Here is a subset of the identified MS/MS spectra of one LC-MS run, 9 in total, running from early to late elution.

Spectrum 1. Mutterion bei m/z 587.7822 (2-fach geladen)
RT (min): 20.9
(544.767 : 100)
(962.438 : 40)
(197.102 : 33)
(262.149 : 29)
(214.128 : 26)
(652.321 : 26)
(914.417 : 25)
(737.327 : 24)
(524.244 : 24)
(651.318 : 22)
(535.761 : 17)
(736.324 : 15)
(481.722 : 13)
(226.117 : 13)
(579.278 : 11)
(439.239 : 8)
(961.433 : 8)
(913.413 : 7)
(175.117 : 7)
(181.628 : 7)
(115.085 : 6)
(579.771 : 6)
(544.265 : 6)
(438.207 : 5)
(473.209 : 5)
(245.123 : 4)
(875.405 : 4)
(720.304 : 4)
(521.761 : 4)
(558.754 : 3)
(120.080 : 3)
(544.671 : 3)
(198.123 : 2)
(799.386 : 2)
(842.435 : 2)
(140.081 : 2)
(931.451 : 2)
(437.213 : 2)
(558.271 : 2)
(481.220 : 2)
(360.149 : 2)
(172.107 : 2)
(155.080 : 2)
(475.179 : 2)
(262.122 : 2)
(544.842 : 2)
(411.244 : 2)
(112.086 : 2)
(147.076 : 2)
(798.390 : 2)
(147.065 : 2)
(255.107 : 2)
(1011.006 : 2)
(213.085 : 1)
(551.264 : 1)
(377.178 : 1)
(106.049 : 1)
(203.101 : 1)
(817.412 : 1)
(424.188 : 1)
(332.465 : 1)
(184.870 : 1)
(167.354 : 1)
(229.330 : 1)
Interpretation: GRPQPDFDRS - high
Peak labels:
197.102  b2-NH3
262.149  y2
214.128  b2
524.244  y4
651.318  b6
736.324  y6
439.239  b4
961.433  y8
913.413  b8
245.123  y2-NH3
120.080  immonium F
481.220  y8^2
360.149  y3-NH3
475.179  internal-PDFD
411.244  a4
112.086  immonium R-NH3
798.390  b7
377.178  y3
106.049  y1

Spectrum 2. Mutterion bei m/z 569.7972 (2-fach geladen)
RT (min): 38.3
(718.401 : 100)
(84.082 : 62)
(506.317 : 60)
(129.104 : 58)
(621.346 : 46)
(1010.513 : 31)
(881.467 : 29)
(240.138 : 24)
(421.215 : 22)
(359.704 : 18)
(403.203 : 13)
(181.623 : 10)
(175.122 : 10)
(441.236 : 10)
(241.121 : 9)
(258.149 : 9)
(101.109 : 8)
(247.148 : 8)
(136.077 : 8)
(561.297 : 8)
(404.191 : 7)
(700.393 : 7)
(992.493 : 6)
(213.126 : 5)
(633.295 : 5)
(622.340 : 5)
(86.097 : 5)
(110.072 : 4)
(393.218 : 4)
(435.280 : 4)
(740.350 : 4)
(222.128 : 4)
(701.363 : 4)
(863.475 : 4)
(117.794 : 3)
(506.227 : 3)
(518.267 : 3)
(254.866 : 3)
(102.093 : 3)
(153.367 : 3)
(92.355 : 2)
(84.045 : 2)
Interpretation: KEYPN(deam)AFIR - high
Peak labels:
718.401  y6
84.082  immonium K-NH3
506.317  y4
621.346  y5
1010.513  y8
881.467  y7
240.138  b2-H2O
421.215  b3
359.704  y6^2
403.203  b3-H2O
175.122  y1
441.236  y7^2
241.121  b2-NH3
258.149  b2
101.109  a1
136.077  immonium Y
561.297  parent-NH3^2
404.191  b3-NH3
992.493  y8-H2O
633.295  b5
86.097  immonium L/I
393.218  a3
435.280  y3
518.267  b4
84.045  immonium E-H2O

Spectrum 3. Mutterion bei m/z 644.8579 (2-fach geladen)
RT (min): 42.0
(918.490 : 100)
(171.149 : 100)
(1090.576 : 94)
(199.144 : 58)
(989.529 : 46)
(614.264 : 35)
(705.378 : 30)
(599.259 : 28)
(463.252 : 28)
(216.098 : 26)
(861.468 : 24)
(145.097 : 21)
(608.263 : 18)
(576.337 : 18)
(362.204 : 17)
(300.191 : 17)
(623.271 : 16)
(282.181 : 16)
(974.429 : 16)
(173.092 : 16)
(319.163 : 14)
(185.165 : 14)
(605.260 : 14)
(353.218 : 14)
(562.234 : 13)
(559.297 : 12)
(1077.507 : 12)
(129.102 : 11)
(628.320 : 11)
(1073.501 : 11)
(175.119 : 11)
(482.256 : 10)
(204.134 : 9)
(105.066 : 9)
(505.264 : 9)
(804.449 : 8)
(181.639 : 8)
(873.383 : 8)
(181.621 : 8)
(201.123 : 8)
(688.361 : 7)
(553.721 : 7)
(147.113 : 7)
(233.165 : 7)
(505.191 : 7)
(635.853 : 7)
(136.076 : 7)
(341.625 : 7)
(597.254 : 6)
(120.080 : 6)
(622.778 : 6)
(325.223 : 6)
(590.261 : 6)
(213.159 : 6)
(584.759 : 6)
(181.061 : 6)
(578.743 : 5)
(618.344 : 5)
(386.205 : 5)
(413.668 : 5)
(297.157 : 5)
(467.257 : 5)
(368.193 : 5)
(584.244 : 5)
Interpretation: VVTAGGVELTSQK - high
Peak labels:
918.490  y9
171.149  a2
1090.576  y11
199.144  b2
989.529  y10
705.378  y6
463.252  y4
216.098  internal-SQ
861.468  y8
145.097  internal-TA-CO
576.337  y5
362.204  y3
300.191  b3
282.181  b3-H2O
173.092  internal-TA
353.218  b4-H2O
129.102  y1-H2O
804.449  y7
201.123  internal-VT
147.113  y1
635.853  parent-H2O^2
467.257  b6-H2O

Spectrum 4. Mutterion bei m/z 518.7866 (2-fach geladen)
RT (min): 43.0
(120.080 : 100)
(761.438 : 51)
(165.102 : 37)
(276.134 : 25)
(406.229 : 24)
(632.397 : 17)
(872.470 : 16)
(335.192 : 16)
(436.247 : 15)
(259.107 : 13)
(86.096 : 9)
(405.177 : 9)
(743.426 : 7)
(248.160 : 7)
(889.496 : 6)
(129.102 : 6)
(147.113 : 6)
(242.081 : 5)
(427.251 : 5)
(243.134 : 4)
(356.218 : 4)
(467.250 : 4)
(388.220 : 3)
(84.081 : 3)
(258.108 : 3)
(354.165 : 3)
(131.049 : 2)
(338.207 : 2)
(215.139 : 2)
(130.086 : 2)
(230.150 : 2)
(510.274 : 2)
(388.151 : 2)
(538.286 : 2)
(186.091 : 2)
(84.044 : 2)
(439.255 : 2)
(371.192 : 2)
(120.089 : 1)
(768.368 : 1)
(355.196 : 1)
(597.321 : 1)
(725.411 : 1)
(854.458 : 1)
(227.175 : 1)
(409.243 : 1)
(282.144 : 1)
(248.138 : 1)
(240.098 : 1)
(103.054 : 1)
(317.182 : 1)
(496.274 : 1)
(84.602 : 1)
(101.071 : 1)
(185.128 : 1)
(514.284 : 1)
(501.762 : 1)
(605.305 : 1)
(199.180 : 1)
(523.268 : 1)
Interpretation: FQEIIASTK - high
Peak labels:
120.080  immonium F
761.438  y7
276.134  b2
406.229  y4
632.397  y6
872.470  y8-NH3
335.192  y3
436.247  y8-H2O^2
259.107  b2-NH3
86.096  immonium L/I
405.177  b3
743.426  y7-H2O
248.160  y2
889.496  y8
129.102  y1-H2O
147.113  y1
243.134  internal-EI
356.218  internal-EII
388.220  y4-H2O
84.081  immonium K-NH3
258.108  internal-QE
338.207  internal-EII-H2O
215.139  internal-EI-CO
130.086  y1-NH3
230.150  y2-H2O
510.274  parent-NH3^2
388.151  b3-NH3
84.044  immonium E-H2O
371.192  internal-QEI
227.175  internal-II
248.138  a2
240.098  internal-QE-H2O
317.182  y3-H2O
101.071  immonium Q
185.128  internal-IA
199.180  internal-II-CO

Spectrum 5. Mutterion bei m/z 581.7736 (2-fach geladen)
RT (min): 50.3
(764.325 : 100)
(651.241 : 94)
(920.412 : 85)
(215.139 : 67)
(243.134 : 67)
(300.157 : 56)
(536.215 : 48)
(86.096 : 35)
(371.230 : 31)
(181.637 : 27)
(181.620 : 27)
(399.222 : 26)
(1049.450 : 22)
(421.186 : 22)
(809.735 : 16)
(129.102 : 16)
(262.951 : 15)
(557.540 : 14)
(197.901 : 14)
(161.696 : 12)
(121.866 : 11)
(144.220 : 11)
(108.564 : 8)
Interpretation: LEGVIN(deam)DMDR - high
Peak labels:
764.325  y6
651.241  y5
920.412  y8
215.139  a2
243.134  b2
300.157  b3
536.215  y4
86.096  immonium L/I
371.230  a4
399.222  b4
1049.450  y9
421.186  y3

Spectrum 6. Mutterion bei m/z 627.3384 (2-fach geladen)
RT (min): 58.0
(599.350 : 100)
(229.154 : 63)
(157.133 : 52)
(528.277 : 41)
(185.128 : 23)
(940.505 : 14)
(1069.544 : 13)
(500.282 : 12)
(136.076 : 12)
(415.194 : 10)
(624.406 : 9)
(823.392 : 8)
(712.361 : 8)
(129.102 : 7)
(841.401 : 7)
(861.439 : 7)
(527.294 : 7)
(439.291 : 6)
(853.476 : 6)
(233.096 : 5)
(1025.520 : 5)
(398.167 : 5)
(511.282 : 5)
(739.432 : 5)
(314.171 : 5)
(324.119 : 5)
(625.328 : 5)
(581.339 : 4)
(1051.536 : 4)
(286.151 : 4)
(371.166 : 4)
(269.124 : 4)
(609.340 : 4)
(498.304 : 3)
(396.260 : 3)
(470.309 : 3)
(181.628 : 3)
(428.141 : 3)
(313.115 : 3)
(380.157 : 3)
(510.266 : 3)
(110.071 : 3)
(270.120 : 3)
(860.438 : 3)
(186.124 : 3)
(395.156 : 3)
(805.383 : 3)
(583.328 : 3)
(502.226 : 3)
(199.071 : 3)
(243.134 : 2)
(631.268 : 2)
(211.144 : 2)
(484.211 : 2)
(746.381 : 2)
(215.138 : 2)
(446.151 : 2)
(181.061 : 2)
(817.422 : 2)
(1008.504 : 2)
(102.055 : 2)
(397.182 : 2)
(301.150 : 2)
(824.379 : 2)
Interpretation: AIESNDGKPLPL - high
Peak labels:
229.154  y2
157.133  a2
185.128  b2
940.505  y9
1069.544  y10
415.194  internal-NDGK
624.406  y6
439.291  y4
853.476  y8
1025.520  b10
739.432  y7
314.171  b3
1051.536  y10-H2O
396.260  internal-GKPL
211.144  y2-H2O
446.151  internal-ESND
1008.504  b10-NH3
102.055  immonium E
301.150  internal-DGK

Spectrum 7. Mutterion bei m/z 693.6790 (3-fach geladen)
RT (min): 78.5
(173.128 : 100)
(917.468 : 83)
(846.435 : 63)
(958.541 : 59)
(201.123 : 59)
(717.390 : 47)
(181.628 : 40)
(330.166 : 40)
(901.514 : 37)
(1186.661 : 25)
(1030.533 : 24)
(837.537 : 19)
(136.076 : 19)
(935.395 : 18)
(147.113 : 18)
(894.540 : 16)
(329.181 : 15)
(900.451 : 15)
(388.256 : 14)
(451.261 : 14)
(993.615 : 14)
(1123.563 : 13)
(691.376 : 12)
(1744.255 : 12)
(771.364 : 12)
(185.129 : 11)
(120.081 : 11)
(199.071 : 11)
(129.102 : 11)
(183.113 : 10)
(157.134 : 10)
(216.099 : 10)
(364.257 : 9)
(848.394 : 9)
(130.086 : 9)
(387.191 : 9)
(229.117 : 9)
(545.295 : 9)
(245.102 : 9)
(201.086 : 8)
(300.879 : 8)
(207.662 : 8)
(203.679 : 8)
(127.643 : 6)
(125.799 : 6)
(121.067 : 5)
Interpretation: SLQSSSESELLAETNNQLK via the M+1 peak - high
Peak labels:
173.128  a2
917.468  y8
846.435  y7
201.123  b2
717.390  y6
330.166  internal-SEL
935.395  b9
147.113  y1
329.181  b3
388.256  y3
185.129  internal-LA
129.102  y1-H2O
183.113  b2-H2O
157.134  internal-LA-CO
216.099  internal-QS
130.086  y1-NH3
201.086  internal-AE

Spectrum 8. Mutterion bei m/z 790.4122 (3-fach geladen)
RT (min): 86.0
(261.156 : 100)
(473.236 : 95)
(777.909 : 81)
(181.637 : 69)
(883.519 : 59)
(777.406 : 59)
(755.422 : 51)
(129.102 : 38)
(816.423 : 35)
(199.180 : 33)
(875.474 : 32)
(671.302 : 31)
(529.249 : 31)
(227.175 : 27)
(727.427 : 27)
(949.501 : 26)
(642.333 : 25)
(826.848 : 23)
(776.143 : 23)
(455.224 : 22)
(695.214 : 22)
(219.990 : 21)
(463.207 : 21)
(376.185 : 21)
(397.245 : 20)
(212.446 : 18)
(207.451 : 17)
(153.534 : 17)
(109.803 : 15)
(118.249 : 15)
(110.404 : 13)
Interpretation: RWADIIKPGSVNTDPVFPN(deam)NK - fairly high
Peak labels:
261.156  y2
473.236  y4
777.909  b14^2 13C
883.519  b7
777.406  b14^2
755.422  b6
129.102  y1-H2O
816.423  y7
199.180  internal-II-CO
875.474  b16^2
529.249  b4
227.175  internal-II
727.427  a6
642.333  b5
455.224  y4-H2O
376.185  y3

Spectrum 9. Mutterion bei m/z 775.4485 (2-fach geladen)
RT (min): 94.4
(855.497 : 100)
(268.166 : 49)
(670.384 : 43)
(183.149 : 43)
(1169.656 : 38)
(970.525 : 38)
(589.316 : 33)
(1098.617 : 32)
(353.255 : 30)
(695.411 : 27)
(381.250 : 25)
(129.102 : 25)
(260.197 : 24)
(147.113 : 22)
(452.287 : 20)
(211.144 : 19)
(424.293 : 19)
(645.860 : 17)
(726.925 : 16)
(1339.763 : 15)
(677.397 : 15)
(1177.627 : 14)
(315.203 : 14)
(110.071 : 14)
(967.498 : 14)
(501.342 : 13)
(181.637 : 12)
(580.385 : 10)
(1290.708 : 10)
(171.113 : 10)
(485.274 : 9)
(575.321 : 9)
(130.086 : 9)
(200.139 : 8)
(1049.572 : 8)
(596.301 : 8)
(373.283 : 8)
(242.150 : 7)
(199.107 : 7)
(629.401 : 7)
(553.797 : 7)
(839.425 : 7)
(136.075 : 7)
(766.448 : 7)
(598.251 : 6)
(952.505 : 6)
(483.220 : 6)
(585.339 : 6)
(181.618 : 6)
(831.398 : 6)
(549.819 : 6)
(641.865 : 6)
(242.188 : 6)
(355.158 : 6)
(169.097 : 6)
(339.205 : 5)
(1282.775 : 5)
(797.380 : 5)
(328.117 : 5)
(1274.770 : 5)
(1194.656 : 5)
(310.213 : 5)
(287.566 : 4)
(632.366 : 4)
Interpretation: PLGLAKDPEQGALLK - high
Peak labels:
855.497  y8
268.166  b3
670.384  y13^2
183.149  a2
1169.656  y11
970.525  y9
589.316  b12^2
1098.617  y10
353.255  a4
695.411  b7
381.250  b4
129.102  y1-H2O
260.197  y2
147.113  y1
452.287  b5
211.144  b2
424.293  a5
645.860  b13^2
726.925  y14^2
1339.763  y13
677.397  b7-H2O
1177.627  b12
501.342  y5
580.385  b6
1290.708  b13
171.113  internal-LG
130.086  y1-NH3
200.139  internal-AK
1049.572  b10
596.301  internal-PEQGAL
373.283  y3
242.150  internal-GLA
629.401  y6
553.797  b11^2
766.448  parent-H2O^2
952.505  y9-H2O
483.220  internal-PEQGA
585.339  y11^2
549.819  y10^2
641.865  y12^2
242.188  y2-H2O
339.205  b7-H2O^2

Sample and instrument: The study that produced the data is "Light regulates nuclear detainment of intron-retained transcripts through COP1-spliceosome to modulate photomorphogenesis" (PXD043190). The sample under study is from Arabidopsis thaliana. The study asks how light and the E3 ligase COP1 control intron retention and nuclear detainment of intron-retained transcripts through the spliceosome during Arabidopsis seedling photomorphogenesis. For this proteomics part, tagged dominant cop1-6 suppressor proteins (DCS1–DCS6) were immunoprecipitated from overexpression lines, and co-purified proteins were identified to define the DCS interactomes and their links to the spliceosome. Recorded for this sample: genotype: DCS3 overexpression (HA tag); treatment: immunoprecipitation bait DCS3 (HA tag). Protease: trypsin. Fragmentation by HCD; spectra measured on Orbitrap Fusion.